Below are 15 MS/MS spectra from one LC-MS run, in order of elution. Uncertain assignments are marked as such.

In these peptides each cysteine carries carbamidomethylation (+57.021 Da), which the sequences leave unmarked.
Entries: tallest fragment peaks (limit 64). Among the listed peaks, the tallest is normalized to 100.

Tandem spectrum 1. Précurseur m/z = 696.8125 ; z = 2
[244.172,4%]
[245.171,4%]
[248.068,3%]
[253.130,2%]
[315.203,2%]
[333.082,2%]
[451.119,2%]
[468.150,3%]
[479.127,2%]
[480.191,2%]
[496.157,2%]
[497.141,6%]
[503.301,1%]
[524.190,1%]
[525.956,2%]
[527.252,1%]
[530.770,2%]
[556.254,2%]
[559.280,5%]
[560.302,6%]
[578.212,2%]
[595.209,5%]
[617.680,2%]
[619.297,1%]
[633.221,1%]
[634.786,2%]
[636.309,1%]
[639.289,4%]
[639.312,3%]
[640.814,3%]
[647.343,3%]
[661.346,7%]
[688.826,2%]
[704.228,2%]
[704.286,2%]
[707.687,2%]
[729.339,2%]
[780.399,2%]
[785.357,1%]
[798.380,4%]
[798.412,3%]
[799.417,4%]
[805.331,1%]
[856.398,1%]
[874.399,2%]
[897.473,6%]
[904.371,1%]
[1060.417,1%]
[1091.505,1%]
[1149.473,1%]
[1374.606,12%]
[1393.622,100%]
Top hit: N(deam)CGYVHTGSTAPK
Match probability: 0.99
Monoisotopic mass: 1391.6140 Da; Error: -2.5 ppm; Backbone bonds with an ion: 9 of 12; Taxon: Akkermansia muciniphila; Residues the ladder does not order: G8-T10, P12-K13
Fragment annotation: {"a2": 248.07, "y3": 315.20, "b3": 333.08, "a4": 468.15, "b4-NH3": 479.13, "b9-H2O++": 480.19, "b4": 496.16, "y10++": 530.77, "y11++": 559.28, "y6": 560.30, "b5": 595.21, "y12++": 639.31, "y7": 661.35, "y8-H2O": 780.40, "y8": 798.41, "y9": 897.47, "b10-H2O": 1060.42, "b11": 1149.47}

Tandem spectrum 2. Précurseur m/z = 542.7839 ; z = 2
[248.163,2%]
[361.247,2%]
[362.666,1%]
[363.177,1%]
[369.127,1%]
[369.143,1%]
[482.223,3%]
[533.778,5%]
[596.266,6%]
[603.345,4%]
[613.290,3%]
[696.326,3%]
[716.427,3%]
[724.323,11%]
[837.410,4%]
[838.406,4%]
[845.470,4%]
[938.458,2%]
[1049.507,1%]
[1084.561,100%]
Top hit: QE(-h2o)ELNQLTK
Match probability: 0.85
Monoisotopic mass: 1083.5560 Da; Error: -2.6 ppm; Backbone bonds with an ion: 7 of 8; Taxon: Akkermansia muciniphila; Residues the ladder does not order: Q1-E2
Fragment annotation: {"y2": 248.16, "y3": 361.25, "b3": 369.14, "b4": 482.22, "prec-H2O++": 533.78, "b5": 596.27, "y5": 603.35, "a6": 696.33, "y6": 716.43, "b6": 724.32, "b7": 837.41, "b7 isotope": 838.41, "y7": 845.47, "b8": 938.46, "prec": 1084.56}

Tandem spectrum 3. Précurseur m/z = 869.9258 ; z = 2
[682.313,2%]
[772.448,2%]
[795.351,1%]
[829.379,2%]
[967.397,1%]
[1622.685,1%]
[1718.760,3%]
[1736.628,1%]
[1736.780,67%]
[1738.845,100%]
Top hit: KFEDSSTGN(deam)GAVDAVIK
Match probability: 0.60
Fragment annotation: {"y8": 772.45, "b7": 795.35, "b9": 967.40, "prec": 1738.85}

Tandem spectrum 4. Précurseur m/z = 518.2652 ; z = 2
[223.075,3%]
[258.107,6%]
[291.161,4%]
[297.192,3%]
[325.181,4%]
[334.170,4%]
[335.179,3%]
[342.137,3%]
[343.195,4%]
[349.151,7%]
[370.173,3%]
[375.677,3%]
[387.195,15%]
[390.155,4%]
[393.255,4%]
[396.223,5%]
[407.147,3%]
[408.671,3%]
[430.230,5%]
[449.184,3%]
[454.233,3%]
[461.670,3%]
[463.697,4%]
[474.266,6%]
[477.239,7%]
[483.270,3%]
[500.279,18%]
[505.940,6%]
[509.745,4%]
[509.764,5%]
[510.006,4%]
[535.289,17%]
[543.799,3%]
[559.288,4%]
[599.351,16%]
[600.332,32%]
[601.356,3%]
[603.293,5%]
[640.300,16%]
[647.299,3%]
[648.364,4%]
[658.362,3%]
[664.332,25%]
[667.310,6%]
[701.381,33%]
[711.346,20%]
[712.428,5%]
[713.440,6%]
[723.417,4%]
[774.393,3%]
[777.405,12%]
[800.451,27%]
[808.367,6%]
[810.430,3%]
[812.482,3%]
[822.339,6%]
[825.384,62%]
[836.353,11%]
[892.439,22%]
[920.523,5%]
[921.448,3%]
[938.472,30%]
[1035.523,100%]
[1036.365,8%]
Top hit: PLNAYGWSK
Match probability: 0.85
Monoisotopic mass: 1034.5185 Da; Error: -2.6 ppm; Backbone bonds with an ion: 5 of 8; Residues the ladder does not order: G6-K9
Fragment annotation: {"a3": 297.19, "b3": 325.18, "int(NAY)": 349.15, "b4": 396.22, "y4": 477.24, "prec-NH3++": 509.75, "b5": 559.29, "y5": 640.30, "y6": 711.35, "y7-NH3": 808.37, "y7": 825.38, "y8-NH3": 921.45, "y8": 938.47, "prec": 1035.52}

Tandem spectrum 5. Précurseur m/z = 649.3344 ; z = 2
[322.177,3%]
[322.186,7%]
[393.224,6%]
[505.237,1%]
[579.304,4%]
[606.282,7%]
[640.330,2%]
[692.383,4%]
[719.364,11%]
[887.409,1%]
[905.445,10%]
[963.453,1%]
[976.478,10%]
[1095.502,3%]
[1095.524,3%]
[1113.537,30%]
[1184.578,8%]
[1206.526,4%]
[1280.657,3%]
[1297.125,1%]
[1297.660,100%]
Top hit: IAHAWLTEGSGR
Match probability: 0.99
Monoisotopic mass: 1296.6575 Da; Error: -2.5 ppm; Backbone bonds with an ion: 7 of 11; Taxon: Akkermansia muciniphila; Residues the ladder does not order: E8-R12
Fragment annotation: {"b3": 322.19, "b4": 393.22, "y5": 505.24, "b5": 579.30, "y6": 606.28, "prec-H2O++": 640.33, "b6": 692.38, "y7": 719.36, "y8": 905.45, "y9": 976.48, "y10-H2O": 1095.52, "y10": 1113.54, "y11": 1184.58, "prec": 1297.66}

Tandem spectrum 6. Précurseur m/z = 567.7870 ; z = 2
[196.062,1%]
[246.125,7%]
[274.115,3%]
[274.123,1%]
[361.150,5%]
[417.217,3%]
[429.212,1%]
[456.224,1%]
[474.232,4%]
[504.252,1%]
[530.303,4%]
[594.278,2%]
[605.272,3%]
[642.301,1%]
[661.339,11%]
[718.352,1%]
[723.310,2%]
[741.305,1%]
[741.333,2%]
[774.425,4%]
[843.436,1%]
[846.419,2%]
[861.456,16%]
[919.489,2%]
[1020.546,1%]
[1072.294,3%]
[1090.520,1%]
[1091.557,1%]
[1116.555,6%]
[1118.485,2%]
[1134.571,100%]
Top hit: no reliable match

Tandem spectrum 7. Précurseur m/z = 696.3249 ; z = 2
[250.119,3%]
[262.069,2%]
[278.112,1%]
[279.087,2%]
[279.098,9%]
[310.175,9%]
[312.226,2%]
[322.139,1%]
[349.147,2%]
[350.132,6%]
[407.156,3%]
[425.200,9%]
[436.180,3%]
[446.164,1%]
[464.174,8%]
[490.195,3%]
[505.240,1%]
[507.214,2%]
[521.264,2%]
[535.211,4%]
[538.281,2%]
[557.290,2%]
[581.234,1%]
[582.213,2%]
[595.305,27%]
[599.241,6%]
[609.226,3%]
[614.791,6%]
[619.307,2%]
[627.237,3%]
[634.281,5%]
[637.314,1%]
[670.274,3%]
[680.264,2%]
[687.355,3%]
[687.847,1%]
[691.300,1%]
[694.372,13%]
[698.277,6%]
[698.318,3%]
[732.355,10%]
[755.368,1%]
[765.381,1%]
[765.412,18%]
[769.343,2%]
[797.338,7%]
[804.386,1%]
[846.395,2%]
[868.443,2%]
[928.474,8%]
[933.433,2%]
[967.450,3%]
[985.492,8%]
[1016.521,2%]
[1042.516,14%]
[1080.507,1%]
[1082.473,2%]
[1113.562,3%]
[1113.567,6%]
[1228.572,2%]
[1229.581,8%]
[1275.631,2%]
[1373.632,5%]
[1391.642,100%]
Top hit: YN(deam)AGGYAVGIDYK
Match probability: 0.99
Monoisotopic mass: 1390.6405 Da; Error: -3.8 ppm; Backbone bonds with an ion: 11 of 12; Taxon: Akkermansia muciniphila; Residues the ladder does not order: Y12-K13
Fragment annotation: {"b2-NH3": 262.07, "int(GGY)": 278.11, "b2": 279.10, "y2": 310.18, "a3": 322.14, "int(AGGY)": 349.15, "b3": 350.13, "b4": 407.16, "y3": 425.20, "a5": 436.18, "b5-H2O": 446.16, "b5": 464.17, "y4-NH3": 521.26, "y4": 538.28, "y5": 595.31, "a6": 599.24, "b6-H2O": 609.23, "y12++": 614.79, "b6": 627.24, "b7-H2O": 680.26, "y6": 694.37, "b7": 698.28, "y7": 765.41, "a8": 769.34, "b8": 797.34, "y8": 928.47, "b10": 967.45, "y9": 985.49, "y10": 1042.52, "b11": 1082.47, "y11": 1113.56, "y12": 1228.57, "prec": 1391.64}

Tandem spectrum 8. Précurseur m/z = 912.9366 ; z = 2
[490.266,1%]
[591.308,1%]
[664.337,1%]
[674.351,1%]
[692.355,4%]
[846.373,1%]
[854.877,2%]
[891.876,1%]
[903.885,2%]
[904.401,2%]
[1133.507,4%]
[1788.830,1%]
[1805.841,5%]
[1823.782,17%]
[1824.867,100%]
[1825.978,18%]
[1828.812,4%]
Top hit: DKVFTTPQEDW(diox)AISR
Match probability: 0.35
Fragment annotation: {"b4": 490.27, "b5": 591.31, "y5": 664.34, "b6-H2O": 674.35, "b6": 692.36, "y9": 1133.51, "prec": 1824.87}

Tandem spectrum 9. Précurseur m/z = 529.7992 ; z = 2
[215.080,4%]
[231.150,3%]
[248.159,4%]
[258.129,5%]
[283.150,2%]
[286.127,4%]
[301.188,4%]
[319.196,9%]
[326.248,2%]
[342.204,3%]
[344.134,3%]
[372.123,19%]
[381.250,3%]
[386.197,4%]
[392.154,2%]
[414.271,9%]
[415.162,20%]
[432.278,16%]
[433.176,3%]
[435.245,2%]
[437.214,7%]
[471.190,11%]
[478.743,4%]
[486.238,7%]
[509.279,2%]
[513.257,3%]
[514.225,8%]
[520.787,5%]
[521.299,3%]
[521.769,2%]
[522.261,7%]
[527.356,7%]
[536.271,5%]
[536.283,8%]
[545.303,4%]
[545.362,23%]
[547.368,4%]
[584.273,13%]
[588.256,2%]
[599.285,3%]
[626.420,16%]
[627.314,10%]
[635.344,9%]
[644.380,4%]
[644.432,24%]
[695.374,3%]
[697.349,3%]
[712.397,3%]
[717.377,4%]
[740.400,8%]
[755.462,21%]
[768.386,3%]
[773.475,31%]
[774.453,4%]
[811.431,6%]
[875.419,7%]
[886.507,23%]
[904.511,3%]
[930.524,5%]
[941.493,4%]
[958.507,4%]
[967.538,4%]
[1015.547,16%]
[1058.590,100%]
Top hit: AT(-h2o)MEVILATK
Match probability: 0.75
Other possibilities: ATME(-h2o)VILATK - 0.10
Taxon: Akkermansia muciniphila
Fragment annotation, taking the likeliest candidate: {"y2": 248.16, "a3": 258.13, "y3-H2O": 301.19, "y3": 319.20, "y4-H2O": 414.27, "b4": 415.16, "y4": 432.28, "a5": 486.24, "b5": 514.23, "prec-H2O++": 520.79, "y5-H2O": 527.36, "y5": 545.36, "y6-H2O": 626.42, "b6": 627.31, "y6": 644.43, "a7": 712.40, "b7": 740.40, "y7-H2O": 755.46, "y7": 773.48, "b8": 811.43, "y8-H2O": 886.51, "y8": 904.51, "prec": 1058.59}

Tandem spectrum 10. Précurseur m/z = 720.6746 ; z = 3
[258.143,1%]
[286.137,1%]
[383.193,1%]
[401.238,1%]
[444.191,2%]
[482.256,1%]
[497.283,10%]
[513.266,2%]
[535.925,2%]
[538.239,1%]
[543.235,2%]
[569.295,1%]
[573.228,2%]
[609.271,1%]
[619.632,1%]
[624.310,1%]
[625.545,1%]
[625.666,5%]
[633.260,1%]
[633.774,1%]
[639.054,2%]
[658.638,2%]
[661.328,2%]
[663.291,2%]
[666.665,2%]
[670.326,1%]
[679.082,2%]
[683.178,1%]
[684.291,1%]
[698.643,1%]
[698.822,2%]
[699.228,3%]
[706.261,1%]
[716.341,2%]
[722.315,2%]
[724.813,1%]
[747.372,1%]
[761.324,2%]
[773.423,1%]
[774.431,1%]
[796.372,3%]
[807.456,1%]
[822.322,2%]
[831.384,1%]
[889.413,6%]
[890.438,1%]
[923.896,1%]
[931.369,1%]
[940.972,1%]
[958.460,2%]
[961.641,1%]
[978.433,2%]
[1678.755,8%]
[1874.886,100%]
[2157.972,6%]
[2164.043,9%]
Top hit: N(deam)GIPVSQTEYCHYIPAPGR
Match probability: 0.80
Fragment annotation: {"a3": 258.14, "b3": 286.14, "b4": 383.19, "b5": 482.26, "y5": 497.28, "int(PVSQT)": 513.27, "b6": 569.30, "y7": 773.42, "y13++": 796.37, "y14-NH3++": 831.38, "y15++": 889.41, "y14": 1678.76, "y16": 1874.89}

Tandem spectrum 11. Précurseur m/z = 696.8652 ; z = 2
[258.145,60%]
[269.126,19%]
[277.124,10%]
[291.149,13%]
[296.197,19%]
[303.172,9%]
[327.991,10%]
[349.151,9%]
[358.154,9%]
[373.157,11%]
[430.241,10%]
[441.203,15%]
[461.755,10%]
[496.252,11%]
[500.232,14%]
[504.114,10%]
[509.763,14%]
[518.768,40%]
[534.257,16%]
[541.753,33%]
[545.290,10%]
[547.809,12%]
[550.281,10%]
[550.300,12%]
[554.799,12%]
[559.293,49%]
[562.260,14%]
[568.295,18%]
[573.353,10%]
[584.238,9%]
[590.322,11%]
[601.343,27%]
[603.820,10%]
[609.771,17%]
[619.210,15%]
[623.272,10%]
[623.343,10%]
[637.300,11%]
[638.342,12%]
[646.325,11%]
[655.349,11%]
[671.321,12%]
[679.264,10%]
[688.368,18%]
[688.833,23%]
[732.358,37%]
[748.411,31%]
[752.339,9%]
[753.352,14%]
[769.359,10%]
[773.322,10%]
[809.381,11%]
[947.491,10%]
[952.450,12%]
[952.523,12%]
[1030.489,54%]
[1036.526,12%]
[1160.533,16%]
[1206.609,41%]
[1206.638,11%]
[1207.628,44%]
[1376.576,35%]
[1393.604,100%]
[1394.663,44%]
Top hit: ARPYLFSNSVAPA
Match probability: 0.40
Fragment annotation: {"y3": 258.15, "int(FSN)": 349.15, "b9-H2O++": 509.76, "b9++": 518.77, "b10-H2O++": 559.29, "b10++": 568.30, "a5": 573.35, "b5": 601.34, "b11++": 603.82, "b6": 748.41, "b9": 1036.53, "b11": 1206.64}

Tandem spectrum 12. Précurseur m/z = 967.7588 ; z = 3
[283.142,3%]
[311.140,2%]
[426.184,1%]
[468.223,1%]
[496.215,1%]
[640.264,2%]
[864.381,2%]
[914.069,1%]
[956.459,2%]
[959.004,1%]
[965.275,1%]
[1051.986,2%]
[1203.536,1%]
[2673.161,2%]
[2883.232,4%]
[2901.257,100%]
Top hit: YFNASGCSEDGLIGEDHEPETHLIPN
Match probability: 0.60
Fragment annotation: {"a2": 283.14, "b2": 311.14, "a4": 468.22, "b4": 496.22, "b6": 640.26, "y24+++": 864.38, "y22++": 1203.54, "prec": 2901.26}

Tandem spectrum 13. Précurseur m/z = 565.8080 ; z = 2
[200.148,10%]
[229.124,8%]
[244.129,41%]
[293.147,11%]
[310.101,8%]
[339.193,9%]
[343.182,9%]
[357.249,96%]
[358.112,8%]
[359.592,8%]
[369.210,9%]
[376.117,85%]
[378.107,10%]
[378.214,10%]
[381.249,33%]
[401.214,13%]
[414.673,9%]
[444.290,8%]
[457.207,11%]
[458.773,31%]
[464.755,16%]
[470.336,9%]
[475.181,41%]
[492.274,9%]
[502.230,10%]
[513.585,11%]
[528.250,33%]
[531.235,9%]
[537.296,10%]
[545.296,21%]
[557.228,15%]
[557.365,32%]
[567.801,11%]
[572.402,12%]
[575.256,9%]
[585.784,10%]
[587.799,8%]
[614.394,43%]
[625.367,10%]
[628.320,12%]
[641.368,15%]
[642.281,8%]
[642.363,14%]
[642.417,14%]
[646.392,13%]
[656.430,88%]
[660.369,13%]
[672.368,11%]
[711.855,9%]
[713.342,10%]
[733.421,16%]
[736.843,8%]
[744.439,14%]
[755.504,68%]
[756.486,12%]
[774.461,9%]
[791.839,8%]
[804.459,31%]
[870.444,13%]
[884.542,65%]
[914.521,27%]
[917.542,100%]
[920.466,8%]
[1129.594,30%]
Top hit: N(deam)MEVVSIPLK
Match probability: 0.98
Monoisotopic mass: 1129.6053 Da; Error: -3.4 ppm; Backbone bonds with an ion: 6 of 9; Taxon: Akkermansia muciniphila; Residues the ladder does not order: N1-M2, P8-K10
Fragment annotation: {"y3": 357.25, "b3-H2O": 358.11, "b3": 376.12, "y4": 470.34, "b4": 475.18, "b5-NH3": 557.23, "y5": 557.37, "y6": 656.43, "y7": 755.50, "y8": 884.54}

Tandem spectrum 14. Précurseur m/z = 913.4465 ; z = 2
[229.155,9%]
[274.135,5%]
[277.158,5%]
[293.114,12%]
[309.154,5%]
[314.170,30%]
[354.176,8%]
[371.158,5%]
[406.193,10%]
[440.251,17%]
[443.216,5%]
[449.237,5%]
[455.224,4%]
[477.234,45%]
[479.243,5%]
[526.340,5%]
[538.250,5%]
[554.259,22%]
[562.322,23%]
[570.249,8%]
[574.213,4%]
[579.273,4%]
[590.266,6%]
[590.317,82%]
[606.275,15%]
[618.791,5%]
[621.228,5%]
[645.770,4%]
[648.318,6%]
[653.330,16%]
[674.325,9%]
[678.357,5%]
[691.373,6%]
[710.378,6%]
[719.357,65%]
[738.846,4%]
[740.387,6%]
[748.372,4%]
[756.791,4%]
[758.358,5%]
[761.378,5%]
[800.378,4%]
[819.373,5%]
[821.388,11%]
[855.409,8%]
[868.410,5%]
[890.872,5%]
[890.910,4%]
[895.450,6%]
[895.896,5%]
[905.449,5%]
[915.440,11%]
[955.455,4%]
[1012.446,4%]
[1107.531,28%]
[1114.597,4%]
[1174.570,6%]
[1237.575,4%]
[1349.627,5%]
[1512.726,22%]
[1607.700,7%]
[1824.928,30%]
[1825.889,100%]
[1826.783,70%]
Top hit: AIEYIEPDELVEATPH
Match probability: 0.99
Monoisotopic mass: 1824.8782 Da; Error: +0.2 ppm; Backbone bonds with an ion: 9 of 15; Taxon: Akkermansia muciniphila; Residues the ladder does not order: A1-I2, P7-D8, E9-L10, E12-A13, T14-H16
Fragment annotation: {"b3": 314.17, "y3": 354.18, "a4": 449.24, "b4": 477.23, "y5": 554.26, "a5": 562.32, "b5": 590.32, "y11++": 618.79, "y6": 653.33, "b6": 719.36, "y14++": 821.39, "y8": 895.45, "y10": 1107.53, "y13": 1512.73, "prec": 1825.89}

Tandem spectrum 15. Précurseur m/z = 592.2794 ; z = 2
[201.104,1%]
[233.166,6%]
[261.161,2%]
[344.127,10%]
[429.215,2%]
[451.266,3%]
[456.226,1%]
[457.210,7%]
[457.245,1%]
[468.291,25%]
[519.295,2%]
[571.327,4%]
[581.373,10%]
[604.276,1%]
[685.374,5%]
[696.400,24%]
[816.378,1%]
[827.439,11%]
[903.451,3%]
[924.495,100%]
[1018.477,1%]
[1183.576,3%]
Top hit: RGPFLNMSDF
Match probability: 0.85
Monoisotopic mass: 1182.5492 Da; Error: -4.2 ppm; Backbone bonds with an ion: 4 of 9; Residues the ladder does not order: R1-L5, M7-S8
Fragment annotation: {"b5": 571.33, "b6": 685.37, "b8": 903.45, "b9": 1018.48}

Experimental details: The origin of the sample is Akkermansia muciniphila ATCC BAA-835. Recorded for this sample: strain: ATCC BAA-835; treatment: monoculture; medium: BHI base medium; material: cell pellet; time: 24 h. The digest was prepared with trypsin. The peptides were measured on timsTOF Pro.